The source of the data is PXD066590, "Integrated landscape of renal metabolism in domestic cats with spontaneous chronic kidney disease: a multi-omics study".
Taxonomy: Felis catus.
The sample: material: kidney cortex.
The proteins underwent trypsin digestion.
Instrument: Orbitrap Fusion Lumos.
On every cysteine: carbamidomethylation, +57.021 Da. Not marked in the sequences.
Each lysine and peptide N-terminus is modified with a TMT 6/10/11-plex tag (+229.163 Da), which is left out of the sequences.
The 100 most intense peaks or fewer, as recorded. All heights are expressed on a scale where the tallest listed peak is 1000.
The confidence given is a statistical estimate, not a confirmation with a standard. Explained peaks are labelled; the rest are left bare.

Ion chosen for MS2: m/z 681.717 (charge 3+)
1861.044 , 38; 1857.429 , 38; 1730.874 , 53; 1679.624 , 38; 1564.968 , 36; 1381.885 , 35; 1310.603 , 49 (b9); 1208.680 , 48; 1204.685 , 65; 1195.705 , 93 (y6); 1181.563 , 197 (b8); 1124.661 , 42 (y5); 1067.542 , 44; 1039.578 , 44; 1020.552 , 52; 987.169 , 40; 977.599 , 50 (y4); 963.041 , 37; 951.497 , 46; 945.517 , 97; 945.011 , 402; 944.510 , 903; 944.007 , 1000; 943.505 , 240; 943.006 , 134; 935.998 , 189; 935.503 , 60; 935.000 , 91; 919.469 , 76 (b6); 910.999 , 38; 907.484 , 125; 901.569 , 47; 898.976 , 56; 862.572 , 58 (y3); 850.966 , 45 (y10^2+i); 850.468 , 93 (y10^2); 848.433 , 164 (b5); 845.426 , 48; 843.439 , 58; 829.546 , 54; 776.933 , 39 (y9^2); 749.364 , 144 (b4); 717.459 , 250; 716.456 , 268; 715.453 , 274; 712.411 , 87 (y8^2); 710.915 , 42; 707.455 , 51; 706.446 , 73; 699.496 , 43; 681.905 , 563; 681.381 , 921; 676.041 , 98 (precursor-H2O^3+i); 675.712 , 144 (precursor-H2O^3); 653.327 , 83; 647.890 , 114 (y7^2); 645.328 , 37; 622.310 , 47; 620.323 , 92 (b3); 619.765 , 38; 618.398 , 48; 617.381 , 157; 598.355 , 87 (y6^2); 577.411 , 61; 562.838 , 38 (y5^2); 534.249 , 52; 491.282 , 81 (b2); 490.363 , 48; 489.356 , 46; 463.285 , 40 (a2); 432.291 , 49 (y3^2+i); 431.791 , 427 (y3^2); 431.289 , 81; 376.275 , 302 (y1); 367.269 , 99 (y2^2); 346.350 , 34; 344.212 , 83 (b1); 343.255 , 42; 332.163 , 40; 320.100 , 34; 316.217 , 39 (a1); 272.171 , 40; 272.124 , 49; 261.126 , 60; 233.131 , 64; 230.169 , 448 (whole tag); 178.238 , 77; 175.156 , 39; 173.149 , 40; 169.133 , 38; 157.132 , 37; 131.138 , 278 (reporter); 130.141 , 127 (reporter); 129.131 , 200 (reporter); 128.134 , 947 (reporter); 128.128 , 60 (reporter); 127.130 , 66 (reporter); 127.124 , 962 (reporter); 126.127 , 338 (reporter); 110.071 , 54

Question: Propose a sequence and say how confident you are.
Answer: NFEEVAFDEKK, probability 99%

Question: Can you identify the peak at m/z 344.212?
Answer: Peak m/z 344.212 -> b1: the first residue (N), charge 1+.